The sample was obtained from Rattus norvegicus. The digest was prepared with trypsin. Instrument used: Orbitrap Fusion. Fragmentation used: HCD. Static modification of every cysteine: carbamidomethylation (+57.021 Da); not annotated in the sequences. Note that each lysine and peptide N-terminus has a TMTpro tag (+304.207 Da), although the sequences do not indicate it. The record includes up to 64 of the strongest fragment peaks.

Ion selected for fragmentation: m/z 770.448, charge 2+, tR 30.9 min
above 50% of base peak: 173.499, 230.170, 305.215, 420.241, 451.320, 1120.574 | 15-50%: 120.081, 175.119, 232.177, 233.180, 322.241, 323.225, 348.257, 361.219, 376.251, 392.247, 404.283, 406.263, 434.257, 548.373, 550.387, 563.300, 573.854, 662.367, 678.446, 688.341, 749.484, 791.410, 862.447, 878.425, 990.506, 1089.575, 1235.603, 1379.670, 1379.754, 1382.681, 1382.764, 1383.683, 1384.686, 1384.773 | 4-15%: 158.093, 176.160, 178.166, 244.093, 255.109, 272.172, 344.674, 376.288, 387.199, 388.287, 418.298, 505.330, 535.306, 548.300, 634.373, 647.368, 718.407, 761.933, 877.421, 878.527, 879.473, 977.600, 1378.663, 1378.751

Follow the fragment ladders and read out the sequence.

The precursor m/z of 770.448 at charge 2+ translates to a neutral mass of 1538.881 Da.

The y series goes from the C-terminus, and its starting value is water plus a proton (19.018):
y1 451.320: +432.302 = K(+304.21)
y2 550.387: +99.067 = V
y3 678.446: +128.059 = Q
y4 749.484: +71.038 = A
y5 878.527: +129.043 = E
y6 977.600: +99.073 = V
Remaining mass between the last y ion and MH+: 562.29 = possibly E + E, after taking off the terminal +304.21

b series (read from the N-terminus; start 1.007, a proton):
b1 434.257: +433.250 = E with the terminal +304.21
b2 563.300: +129.043 = E
b3 662.367: +99.067 = V
b4 791.410: +129.043 = E
b5 862.447: +71.037 = A
b6 990.506: +128.059 = Q
b7 1089.575: +99.069 = V
Between the last b ion and the whole peptide (MH+ - H2O): 432.30 = K(+304.21)

The assignment is EEVEAQVK, and calculation gives its mass as 1538.880 Da.

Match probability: 99%
Fragment ions: {"451.320": "y1", "550.387": "y2", "678.446": "y3", "749.484": "y4", "878.527": "y5", "977.600": "y6", "434.257": "b1", "563.300": "b2", "662.367": "b3", "791.410": "b4", "862.447": "b5", "990.506": "b6", "1089.575": "b7", "406.263": "a1", "535.306": "a2", "634.373": "a3", "761.933": "prec-NH3++", "305.215": "cleaved tag"}